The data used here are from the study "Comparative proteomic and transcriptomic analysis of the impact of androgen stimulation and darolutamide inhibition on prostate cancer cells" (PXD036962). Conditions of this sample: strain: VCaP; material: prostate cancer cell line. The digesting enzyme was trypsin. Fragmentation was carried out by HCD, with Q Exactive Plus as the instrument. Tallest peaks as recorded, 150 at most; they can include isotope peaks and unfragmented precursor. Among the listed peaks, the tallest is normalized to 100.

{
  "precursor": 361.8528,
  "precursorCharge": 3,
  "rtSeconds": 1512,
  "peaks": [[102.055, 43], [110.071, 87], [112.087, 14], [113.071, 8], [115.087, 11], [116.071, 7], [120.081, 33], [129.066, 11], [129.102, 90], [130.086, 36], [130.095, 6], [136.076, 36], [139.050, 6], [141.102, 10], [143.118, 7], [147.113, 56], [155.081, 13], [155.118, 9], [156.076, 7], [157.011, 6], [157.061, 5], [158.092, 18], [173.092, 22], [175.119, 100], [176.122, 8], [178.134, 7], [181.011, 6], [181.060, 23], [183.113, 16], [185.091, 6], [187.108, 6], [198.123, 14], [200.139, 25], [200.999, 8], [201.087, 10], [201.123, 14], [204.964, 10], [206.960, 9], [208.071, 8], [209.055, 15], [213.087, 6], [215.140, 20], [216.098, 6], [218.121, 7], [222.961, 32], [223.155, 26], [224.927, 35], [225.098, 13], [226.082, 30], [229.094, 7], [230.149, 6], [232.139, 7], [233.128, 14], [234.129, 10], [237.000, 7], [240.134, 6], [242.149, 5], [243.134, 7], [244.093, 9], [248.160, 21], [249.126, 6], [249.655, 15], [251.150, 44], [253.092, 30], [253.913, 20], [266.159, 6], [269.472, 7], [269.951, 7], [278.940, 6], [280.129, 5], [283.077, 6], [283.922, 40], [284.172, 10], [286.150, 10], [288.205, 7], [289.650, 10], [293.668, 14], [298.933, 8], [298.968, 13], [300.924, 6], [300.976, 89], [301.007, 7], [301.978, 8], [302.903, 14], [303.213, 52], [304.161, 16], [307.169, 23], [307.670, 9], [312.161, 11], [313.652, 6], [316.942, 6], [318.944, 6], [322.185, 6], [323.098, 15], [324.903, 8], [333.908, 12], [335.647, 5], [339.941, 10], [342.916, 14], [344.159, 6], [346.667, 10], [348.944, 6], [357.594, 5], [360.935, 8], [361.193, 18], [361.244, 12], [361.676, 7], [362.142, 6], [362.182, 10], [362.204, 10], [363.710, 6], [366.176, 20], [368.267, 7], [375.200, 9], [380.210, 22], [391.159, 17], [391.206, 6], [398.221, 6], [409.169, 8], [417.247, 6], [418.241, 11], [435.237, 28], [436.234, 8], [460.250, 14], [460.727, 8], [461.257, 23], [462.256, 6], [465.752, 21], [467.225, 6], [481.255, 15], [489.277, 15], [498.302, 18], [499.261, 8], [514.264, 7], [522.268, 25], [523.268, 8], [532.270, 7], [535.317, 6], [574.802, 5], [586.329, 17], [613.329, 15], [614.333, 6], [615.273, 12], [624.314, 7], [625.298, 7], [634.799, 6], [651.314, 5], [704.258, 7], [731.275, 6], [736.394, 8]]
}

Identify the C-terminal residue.
K = lysine.

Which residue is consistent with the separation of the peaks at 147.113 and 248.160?
The gap equals 101.047 and corresponds to threonine (T), which has a residue mass of 101.048.

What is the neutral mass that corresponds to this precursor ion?
It is 1082.537 Da, since (m/z − 1.00728) × 3 gives that value.

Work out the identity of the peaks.
147.113 y(1) +K | 248.160 y(2) +T | 498.302 y(4) +HI | 249.655 y(4)^2 | 613.329 y(5) +D | 307.169 y(5)^2 | 363.710 y(6)^2 +I | 244.093 b(2) +EN | 129.102 y(1)-18 | 130.086 y(1)-17 | 230.149 y(2)-18 | 116.071 y(2)-17^2 | 226.082 b(2)-18 | 102.055 a(1) | 216.098 a(2) | 110.071 immonium H | 307.670 y(5)^2 13C | 614.333 y(5) 13C

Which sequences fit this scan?
ENNIDHITK
Posterior probability: 95%
Not ruled out: n/a

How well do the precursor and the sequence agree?
Expected m/z 361.8525; deviation +0.9 ppm.

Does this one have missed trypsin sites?
Zero.